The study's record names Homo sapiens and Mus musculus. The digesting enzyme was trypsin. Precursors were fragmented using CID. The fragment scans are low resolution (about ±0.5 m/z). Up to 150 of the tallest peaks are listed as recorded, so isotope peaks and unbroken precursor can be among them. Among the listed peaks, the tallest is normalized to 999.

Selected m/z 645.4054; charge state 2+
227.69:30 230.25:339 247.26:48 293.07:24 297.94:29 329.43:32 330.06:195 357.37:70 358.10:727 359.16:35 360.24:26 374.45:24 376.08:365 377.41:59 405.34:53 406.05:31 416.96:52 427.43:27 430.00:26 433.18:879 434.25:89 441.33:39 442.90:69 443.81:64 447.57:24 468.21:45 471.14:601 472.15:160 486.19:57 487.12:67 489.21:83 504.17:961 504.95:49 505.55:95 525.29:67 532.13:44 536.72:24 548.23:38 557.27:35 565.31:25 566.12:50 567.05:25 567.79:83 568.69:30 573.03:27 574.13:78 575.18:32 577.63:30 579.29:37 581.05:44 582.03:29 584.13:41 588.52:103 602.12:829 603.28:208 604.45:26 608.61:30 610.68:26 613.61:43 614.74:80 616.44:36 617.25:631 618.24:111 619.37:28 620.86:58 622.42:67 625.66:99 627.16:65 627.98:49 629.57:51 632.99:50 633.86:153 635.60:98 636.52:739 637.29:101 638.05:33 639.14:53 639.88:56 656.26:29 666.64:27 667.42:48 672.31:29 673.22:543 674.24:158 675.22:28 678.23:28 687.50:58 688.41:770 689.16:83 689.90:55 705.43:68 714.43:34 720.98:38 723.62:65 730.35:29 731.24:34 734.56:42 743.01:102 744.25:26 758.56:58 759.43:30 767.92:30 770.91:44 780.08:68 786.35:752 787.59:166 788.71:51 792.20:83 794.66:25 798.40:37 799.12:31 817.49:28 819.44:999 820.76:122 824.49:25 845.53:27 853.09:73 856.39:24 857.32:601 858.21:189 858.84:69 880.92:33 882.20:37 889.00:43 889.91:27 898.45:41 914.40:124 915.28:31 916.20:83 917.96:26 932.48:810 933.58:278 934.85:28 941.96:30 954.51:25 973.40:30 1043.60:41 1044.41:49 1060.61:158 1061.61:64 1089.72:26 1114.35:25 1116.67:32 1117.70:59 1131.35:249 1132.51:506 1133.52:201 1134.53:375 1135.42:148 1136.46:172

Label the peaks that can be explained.
330.06 a1, 358.10 b1, 376.08 y1, 433.18 y2, 434.25 y2 M+1, 471.14 b2, 472.15 b2 M+1, 486.19 y3-H2O, 487.12 y3-NH3, 504.17 y3, 602.12 b3, 603.28 b3 M+1, 617.25 y4, 618.24 y4 M+1, 636.52 precursor-H2O²⁺, 673.22 b4, 674.24 b4 M+1, 688.41 y5, 786.35 b5, 819.44 y6, 857.32 b6, 858.21 b6 M+1, 914.40 b7, 915.28 b7 M+1, 932.48 y7, 933.58 y7 M+1

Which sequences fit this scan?
[TMT6plex]-QLMALAGK[TMT6plex] [99%]